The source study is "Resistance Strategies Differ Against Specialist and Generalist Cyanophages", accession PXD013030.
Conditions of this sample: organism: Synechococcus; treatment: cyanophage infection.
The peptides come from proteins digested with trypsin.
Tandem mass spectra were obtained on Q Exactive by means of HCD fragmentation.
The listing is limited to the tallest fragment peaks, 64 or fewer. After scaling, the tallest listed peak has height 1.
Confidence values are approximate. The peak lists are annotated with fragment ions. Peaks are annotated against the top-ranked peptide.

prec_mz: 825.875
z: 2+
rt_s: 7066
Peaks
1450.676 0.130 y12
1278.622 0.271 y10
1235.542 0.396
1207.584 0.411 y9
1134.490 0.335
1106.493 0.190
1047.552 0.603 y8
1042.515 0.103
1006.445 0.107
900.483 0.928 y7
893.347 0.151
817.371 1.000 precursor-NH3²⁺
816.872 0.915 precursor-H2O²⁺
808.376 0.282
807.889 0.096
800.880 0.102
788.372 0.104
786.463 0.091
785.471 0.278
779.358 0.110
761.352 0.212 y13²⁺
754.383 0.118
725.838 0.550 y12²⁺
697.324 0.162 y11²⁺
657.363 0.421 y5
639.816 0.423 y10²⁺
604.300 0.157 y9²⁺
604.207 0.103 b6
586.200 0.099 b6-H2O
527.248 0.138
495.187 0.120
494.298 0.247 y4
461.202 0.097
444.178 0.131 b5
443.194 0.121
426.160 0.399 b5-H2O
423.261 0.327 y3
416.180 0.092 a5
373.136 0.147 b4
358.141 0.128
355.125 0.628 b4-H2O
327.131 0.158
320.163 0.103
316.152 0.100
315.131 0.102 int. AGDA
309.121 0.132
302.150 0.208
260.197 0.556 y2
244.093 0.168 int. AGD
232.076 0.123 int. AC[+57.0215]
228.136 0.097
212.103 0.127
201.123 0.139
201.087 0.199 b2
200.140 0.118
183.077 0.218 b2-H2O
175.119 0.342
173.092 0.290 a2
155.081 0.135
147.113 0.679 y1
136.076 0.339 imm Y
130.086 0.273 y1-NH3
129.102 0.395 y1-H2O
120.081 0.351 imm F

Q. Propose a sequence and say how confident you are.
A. {"EAGDAC[+57.0215]FN[+0.9840]KYAYLK": "99%"}

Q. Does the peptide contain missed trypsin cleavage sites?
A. Yes, 1; the enzyme did not cut after K9.